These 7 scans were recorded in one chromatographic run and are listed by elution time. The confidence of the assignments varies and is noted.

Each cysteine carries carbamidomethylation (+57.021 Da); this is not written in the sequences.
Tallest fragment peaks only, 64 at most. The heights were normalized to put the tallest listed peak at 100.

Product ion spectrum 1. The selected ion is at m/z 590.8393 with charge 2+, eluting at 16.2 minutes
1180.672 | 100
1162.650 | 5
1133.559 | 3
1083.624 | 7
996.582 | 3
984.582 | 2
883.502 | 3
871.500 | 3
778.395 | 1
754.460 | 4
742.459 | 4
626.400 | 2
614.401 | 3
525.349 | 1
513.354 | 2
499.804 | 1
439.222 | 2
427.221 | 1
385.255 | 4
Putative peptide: unidentified

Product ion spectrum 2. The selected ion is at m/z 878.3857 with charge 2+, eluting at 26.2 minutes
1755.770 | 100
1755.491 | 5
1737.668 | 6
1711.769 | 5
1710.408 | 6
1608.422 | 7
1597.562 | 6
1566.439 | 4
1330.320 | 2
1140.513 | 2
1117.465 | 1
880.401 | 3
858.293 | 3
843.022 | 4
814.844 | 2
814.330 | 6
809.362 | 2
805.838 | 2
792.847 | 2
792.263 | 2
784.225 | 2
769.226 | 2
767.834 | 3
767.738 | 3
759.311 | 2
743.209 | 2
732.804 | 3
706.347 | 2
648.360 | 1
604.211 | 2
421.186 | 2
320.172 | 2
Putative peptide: GSKDMPMEMDKEETK
Confidence: 0.55
Runners-up: none of these [0.45]
Explained peaks:
1755.770 | 100 "p"
1755.491 | 5 "unknown"
1737.668 | 6 "unknown"
1711.769 | 5 "unknown"
1710.408 | 6 "unknown"
1608.422 | 7 "unknown"
1597.562 | 6 "unknown"
1566.439 | 4 "unknown"
1330.320 | 2 "unknown"
1140.513 | 2 "y9"
1117.465 | 1 "unknown"
880.401 | 3 "y7"
858.293 | 3 "unknown"
843.022 | 4 "unknown"
814.844 | 2 "unknown"
814.330 | 6 "unknown"
809.362 | 2 "unknown"
805.838 | 2 "unknown"
792.847 | 2 "unknown"
792.263 | 2 "unknown"
784.225 | 2 "unknown"
769.226 | 2 "unknown"
767.834 | 3 "unknown"
767.738 | 3 "unknown"
759.311 | 2 "unknown"
743.209 | 2 "unknown"
732.804 | 3 "unknown"
706.347 | 2 "unknown"
648.360 | 1 "unknown"
604.211 | 2 "unknown"
421.186 | 2 "unknown"
320.172 | 2 "unknown"

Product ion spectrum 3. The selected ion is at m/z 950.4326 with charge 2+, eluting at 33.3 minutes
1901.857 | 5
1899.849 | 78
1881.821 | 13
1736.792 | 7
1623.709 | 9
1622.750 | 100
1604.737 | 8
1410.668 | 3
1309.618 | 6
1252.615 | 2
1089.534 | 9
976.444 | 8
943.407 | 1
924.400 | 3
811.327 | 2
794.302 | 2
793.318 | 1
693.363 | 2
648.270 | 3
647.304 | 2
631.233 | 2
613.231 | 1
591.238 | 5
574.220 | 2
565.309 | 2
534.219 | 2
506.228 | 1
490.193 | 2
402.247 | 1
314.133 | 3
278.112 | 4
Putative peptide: not identified

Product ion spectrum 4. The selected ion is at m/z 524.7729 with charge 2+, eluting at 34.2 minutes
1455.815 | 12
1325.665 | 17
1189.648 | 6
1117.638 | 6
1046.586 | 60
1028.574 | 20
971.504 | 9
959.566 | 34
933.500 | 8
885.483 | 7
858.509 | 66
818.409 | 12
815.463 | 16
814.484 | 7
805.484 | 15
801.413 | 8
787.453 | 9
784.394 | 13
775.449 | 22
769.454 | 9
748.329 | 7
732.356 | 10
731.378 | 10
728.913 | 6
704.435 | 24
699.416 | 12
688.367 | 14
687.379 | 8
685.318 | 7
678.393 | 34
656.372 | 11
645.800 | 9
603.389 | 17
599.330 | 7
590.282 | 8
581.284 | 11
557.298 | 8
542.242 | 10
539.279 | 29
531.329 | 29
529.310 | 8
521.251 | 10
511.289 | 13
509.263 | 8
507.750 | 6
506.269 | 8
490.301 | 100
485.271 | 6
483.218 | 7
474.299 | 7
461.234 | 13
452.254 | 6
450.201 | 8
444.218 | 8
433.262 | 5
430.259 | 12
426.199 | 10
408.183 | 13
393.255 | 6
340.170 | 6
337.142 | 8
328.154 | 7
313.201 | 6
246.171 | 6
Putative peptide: ADSPFGSVIR
Confidence: 0.85
Runners-up: none of these [0.15]
Explained peaks:
1455.815 | 12 "unknown"
1325.665 | 17 "unknown"
1189.648 | 6 "unknown"
1117.638 | 6 "unknown"
1046.586 | 60 "unknown"
1028.574 | 20 "unknown"
971.504 | 9 "unknown"
959.566 | 34 "unknown"
933.500 | 8 "unknown"
885.483 | 7 "unknown"
858.509 | 66 "unknown"
818.409 | 12 "unknown"
815.463 | 16 "unknown"
814.484 | 7 "unknown"
805.484 | 15 "unknown"
801.413 | 8 "unknown"
787.453 | 9 "unknown"
784.394 | 13 "unknown"
775.449 | 22 "y7"
769.454 | 9 "unknown"
748.329 | 7 "unknown"
732.356 | 10 "unknown"
731.378 | 10 "unknown"
728.913 | 6 "unknown"
704.435 | 24 "unknown"
699.416 | 12 "unknown"
688.367 | 14 "unknown"
687.379 | 8 "unknown"
685.318 | 7 "unknown"
678.393 | 34 "y6"
656.372 | 11 "unknown"
645.800 | 9 "unknown"
603.389 | 17 "unknown"
599.330 | 7 "unknown"
590.282 | 8 "unknown"
581.284 | 11 "unknown"
557.298 | 8 "unknown"
542.242 | 10 "unknown"
539.279 | 29 "unknown"
531.329 | 29 "y5"
529.310 | 8 "unknown"
521.251 | 10 "unknown"
511.289 | 13 "unknown"
509.263 | 8 "unknown"
507.750 | 6 "unknown"
506.269 | 8 "unknown"
490.301 | 100 "unknown"
485.271 | 6 "unknown"
483.218 | 7 "unknown"
474.299 | 7 "y4"
461.234 | 13 "unknown"
452.254 | 6 "unknown"
450.201 | 8 "unknown"
444.218 | 8 "unknown"
433.262 | 5 "unknown"
430.259 | 12 "unknown"
426.199 | 10 "unknown"
408.183 | 13 "unknown"
393.255 | 6 "unknown"
340.170 | 6 "unknown"
337.142 | 8 "unknown"
328.154 | 7 "unknown"
313.201 | 6 "unknown"
246.171 | 6 "unknown"

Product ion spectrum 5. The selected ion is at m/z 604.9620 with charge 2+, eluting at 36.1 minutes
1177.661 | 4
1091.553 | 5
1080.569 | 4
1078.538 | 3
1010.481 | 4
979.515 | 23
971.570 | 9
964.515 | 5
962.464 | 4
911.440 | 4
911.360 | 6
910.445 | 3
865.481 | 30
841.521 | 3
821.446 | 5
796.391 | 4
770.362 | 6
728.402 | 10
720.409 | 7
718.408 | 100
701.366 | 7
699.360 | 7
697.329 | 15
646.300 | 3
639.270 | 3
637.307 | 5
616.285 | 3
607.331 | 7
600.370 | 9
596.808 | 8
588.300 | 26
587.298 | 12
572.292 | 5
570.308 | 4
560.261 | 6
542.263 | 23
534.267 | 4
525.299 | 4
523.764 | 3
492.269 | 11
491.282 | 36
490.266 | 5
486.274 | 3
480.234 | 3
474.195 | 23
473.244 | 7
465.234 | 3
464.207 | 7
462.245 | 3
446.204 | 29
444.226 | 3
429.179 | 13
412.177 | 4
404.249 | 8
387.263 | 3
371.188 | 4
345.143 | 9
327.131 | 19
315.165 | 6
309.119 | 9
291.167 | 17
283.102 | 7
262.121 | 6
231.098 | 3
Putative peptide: none found
Seems to contain ions of: ETNFLNSLSGK (2+), giving 231.10 -> b2 | 291.17 -> y3 | 345.14 -> b3 | 404.25 -> y4 | 491.28 -> y5 | 718.41 -> y7 | 865.48 -> y8 | 979.52 -> y9 | 1080.57 -> y10

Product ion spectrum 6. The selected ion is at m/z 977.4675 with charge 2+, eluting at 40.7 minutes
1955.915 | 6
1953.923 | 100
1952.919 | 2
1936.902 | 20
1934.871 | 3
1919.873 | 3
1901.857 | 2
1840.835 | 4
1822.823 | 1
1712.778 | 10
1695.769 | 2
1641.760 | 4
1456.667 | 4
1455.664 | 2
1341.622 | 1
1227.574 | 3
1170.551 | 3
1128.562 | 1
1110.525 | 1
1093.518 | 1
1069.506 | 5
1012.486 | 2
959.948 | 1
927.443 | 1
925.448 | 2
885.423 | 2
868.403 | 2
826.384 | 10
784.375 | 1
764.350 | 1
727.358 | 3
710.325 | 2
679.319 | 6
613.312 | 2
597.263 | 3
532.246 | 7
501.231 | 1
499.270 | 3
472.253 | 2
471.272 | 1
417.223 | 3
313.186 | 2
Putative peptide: unassigned

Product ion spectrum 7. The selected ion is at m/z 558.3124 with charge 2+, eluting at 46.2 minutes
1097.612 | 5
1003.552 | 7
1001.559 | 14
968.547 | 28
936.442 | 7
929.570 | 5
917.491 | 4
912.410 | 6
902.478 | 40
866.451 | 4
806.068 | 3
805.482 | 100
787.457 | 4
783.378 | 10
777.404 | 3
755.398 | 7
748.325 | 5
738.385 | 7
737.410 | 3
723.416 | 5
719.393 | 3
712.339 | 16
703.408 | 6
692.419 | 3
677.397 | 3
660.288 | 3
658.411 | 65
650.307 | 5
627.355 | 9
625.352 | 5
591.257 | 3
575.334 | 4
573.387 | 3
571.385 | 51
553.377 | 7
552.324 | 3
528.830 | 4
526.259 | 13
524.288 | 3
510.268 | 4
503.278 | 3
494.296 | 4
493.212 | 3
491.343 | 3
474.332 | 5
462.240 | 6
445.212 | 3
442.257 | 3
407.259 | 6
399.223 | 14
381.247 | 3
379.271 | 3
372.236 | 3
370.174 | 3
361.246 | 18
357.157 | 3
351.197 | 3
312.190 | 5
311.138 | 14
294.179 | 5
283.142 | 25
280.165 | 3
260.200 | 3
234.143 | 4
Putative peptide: unidentified

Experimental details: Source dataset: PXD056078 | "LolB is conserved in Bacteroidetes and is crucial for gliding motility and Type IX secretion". Sample: Flavobacterium johnsoniae. The enzyme used for digestion was trypsin. Mass spectrometer: timsTOF Pro.